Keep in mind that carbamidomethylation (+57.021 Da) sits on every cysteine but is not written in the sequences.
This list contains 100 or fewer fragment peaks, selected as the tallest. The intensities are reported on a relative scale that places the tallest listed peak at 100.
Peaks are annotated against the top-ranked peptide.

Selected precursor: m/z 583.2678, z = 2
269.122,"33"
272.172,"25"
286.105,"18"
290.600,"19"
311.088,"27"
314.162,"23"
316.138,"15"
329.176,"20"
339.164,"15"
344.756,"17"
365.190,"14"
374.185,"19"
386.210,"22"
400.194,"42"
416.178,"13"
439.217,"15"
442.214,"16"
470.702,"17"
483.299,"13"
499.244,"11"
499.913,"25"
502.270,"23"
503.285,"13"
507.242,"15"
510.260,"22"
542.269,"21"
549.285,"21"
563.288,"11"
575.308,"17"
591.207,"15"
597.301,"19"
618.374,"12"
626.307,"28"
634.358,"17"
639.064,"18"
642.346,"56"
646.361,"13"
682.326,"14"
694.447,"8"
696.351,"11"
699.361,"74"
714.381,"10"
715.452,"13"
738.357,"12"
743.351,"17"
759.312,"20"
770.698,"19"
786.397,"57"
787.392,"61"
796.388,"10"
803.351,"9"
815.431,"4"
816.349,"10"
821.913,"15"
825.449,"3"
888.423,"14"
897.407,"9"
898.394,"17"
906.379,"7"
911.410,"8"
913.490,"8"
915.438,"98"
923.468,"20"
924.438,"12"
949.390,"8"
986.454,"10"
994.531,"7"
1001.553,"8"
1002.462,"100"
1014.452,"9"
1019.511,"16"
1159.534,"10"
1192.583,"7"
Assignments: 272.172 y2+ +PR | 642.346 y5+ +PWS | 699.361 y6+ +G | 786.397 y7+ +S | 915.438 y8+ +E | 1002.462 y9+ +S | 682.326 y6-NH3+ | 897.407 y8-H2O+ | 898.394 y8-NH3+
First choice: YSESGPWSPR
How sure: 99%
Other contenders: none
PTMs: none; Theoretical neutral mass: 1164.5200 Da; Error: +0.9 ppm; Explained intensity: 31%; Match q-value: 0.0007; Protein's organism: Mus musculus; Neutral mass: 1164.521 Da; Order not fixed by the main ion series: P6-S8, P9-R10

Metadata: Sample origin: Mus musculus. Conditions of this sample: material: sperm from caudal epididymis; time: 8 weeks old; multiplexed genotypes: Tmem232 knockout and wild type. Enzyme: trypsin. The data come from timsTOF Pro. Fragments with a clear isotope pattern were recalculated as singly charged ions.